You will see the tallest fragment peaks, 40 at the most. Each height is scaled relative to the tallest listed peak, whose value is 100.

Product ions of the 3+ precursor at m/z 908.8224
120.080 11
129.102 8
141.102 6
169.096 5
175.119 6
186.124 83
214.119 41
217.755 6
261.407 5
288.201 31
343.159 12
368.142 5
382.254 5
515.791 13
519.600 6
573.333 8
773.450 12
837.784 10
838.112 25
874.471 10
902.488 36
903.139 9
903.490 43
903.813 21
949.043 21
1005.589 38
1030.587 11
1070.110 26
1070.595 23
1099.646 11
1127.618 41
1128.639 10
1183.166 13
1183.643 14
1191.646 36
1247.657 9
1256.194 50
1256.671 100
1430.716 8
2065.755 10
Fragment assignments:
186.12	a2
1127.62	y19^2
214.12	b2
1005.59	y17^2
902.49	y8
1191.65	y20^2
288.20	y2
1070.11	y18^2
838.11	y21^3 M+1
949.04	y16^2
515.79	y9^2
343.16	b3
773.45	y7
1030.59	y9
837.78	y21^3
1247.66	y21-NH3^2
903.14	p-NH3^3
573.33	y5
175.12	y1
Top candidate: NVEQDELQQVIREIKESIVGEIR (confidence 0.99)
Modified residues: none
Bond coverage: 12 of 22
From protein: Protein ITPRID2 (ITPRID2, P28290)
Species: Homo sapiens

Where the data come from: Sample from Homo sapiens. The peptides come from proteins digested with trypsin. These are HCD spectra.